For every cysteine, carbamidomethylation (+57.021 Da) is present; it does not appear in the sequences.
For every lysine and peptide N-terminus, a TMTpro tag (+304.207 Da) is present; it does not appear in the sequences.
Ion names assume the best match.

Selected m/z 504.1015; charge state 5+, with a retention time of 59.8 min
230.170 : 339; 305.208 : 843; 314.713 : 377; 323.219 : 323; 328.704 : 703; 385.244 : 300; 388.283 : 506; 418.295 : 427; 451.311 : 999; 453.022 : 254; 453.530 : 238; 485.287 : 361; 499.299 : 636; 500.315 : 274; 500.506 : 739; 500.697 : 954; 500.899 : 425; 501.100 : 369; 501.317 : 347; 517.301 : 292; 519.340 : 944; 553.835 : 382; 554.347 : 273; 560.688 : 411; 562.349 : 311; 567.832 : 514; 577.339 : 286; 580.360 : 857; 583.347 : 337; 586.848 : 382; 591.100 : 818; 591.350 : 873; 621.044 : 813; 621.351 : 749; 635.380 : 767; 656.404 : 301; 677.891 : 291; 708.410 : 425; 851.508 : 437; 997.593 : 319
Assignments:
451.311,y1+
580.360,y2+
708.410,y3+
635.380,y5++
583.347,y9+++
621.044,y10+++
418.295,b1+
519.340,b2+
656.404,b3+
328.704,b3++
385.244,b4++
997.593,b6+
499.299,b6++
567.832,b7++
560.688,b9+++
562.349,y2-H2O+
500.506,prec-H2O^5
500.697,prec-NH3^5
500.899,prec-NH3^5 M+1
501.100,prec-NH3^5 M+2
Likeliest peptide: LTHLIDHLKEQEK, 0.99
PTMs: only the fixed ones
Theoretical neutral mass: 2515.4944 Da
Mass error: -9.2 ppm
Observed mass: 2515.471 Da

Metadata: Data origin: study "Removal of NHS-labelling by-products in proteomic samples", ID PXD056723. The study's record names Homo sapiens and Bos taurus. The study develops a post-labelling treatment to reverse over-labelling of serine, threonine and tyrosine residues by NHS-ester isobaric (TMT) reagents, aiming to improve identification and quantitation. A BSA/casein digest was treated with methanol, ammonium hydroxide, hydroxylamine or methylamine, and TMTpro-labelled Expi293 human cell peptides were quenched with Tris, hydroxylamine or methylamine, then pooled and phospho-enriched to test compatibility with phosphopeptides. Recorded for this sample: strain: Expi293; material: cell line tryptic peptides; treatment: Tris quench. Enzyme: trypsin. These are HCD spectra acquired on Orbitrap Ascend.